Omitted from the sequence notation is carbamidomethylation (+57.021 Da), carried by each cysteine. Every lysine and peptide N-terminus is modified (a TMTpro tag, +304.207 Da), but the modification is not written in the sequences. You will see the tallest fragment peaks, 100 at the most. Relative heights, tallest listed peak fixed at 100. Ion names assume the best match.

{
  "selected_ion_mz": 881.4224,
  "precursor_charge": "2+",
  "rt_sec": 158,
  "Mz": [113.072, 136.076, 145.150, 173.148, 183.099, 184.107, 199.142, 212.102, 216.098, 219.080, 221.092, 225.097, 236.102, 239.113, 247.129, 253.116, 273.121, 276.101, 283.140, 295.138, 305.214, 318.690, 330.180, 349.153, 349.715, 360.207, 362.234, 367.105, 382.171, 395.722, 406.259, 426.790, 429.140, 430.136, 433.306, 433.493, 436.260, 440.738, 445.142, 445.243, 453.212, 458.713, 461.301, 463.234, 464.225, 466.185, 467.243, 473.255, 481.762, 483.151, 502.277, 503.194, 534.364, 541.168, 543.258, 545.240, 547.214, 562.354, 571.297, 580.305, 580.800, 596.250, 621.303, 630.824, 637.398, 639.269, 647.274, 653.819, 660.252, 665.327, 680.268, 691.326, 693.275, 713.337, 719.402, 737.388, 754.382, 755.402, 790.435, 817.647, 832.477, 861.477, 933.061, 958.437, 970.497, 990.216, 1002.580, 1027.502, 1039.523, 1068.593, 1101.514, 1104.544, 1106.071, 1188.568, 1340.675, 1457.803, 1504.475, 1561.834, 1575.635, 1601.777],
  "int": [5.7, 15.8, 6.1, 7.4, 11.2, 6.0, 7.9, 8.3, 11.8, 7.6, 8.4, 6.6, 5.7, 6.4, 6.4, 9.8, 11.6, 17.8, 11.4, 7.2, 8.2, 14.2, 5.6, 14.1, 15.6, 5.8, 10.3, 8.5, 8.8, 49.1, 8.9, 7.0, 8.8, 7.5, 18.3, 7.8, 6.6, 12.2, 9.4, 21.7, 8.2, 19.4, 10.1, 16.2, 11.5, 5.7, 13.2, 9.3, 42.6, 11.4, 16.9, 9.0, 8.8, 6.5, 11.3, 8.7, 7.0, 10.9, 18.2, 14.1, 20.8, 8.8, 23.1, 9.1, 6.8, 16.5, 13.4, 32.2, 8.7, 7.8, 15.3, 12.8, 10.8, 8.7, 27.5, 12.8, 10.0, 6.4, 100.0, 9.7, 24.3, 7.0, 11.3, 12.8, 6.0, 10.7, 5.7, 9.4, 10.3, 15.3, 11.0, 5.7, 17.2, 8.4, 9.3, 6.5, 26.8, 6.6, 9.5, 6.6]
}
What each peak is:
253.116,y2+
362.234,b1+
461.301,b2+
719.402,b5+
790.435,b6+
861.477,b7+
433.306,a2+
136.076,immonium Y
305.214,intact tag
Possible identities:
#1 GVGSNAATSQM[+15.9949]AGGYA 90%
Formula: C66[13C]7H117N19[15N]2O27S
Monoisotopic mass: 1760.8324 Da
Share of listed intensity explained: 16%
Cleavages seen: 6 of 15
From protein: Plasmolipin (PLLP, Q9Y342)
Position in protein: 167-182

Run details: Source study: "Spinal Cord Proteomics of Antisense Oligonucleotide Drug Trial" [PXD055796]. Biological source: Homo sapiens. Conditions of this sample: run type: fraction series; material: spinal cord tissue; extract: high-pH reversed-phase peptide fraction; fraction: 54. Peptides were generated by digestion with trypsin. Instrument and fragmentation method: Orbitrap Astral, HCD.